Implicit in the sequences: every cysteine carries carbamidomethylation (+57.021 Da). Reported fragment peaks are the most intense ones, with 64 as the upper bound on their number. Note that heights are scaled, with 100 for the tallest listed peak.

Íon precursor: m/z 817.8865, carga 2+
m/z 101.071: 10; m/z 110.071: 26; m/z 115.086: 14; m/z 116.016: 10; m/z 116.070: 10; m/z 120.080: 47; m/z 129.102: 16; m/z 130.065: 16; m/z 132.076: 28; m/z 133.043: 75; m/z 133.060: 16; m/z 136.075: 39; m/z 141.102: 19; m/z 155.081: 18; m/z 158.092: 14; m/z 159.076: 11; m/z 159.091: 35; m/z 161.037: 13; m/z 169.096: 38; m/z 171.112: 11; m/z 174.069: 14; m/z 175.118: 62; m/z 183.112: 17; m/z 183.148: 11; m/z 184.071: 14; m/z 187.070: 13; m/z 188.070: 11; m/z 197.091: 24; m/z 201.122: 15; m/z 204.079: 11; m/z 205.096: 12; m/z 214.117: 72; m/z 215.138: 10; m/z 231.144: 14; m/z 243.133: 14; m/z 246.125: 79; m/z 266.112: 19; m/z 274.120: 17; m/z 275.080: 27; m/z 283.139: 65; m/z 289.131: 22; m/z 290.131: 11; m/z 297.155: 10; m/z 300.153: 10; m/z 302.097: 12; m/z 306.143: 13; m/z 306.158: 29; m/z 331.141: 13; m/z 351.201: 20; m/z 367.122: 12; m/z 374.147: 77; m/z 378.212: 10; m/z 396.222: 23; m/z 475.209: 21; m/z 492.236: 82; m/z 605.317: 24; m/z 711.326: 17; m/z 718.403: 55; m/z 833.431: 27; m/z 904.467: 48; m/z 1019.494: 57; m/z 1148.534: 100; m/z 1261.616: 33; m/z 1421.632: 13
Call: VNCIEDADLIWMR
How sure: very strong
Other contenders: none
Modified residues: only the fixed ones
Molecular formula: C70H111N19O22S2
Calculated mass: 1633.7592 Da
Explained intensity: 62%
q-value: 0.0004
Protein match: BMA-TTLL-12 (Bma-ttll-12, A0A0K0J8I0)
Protein's organism: Brugia malayi
Precursor neutral mass: 1633.758 Da
Identified fragments: 175.118 y1 +R; 306.158 y2 +M; 492.236 y3 +W; 605.317 y4 +I; 718.403 y5 +L; 833.431 y6 +D; 904.467 y7 +A; 1019.494 y8 +D; 1148.534 y9 +E; 1261.616 y10 +I; 711.326 y11(2+) +C; 214.117 b2 +VN; 374.147 b3 +C; 158.092 y1-17; 289.131 y2-17; 475.209 y3-17; 197.091 b2-17; 159.076 int DA-28; 187.070 int DA; 215.138 int IE-28; 243.133 int IE; 246.125 int CI-28; 274.120 int CI; 275.080 int NC; 300.153 int ADL; 302.097 int DAD; 133.043 immonium C(cam); 159.091 immonium W

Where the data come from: The sample was taken from Brugia malayi. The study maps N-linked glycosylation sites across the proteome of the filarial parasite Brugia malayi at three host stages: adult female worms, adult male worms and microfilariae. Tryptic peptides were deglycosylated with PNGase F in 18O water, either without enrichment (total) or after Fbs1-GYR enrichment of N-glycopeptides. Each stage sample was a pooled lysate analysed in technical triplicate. Sample conditions: material: microfilariae; time: microfilariae; treatment: PNGase F deglycosylation in 18O water; extract: total tryptic peptides (no enrichment). The peptides result from digestion with trypsin. Instrument and fragmentation method: Q Exactive, HCD.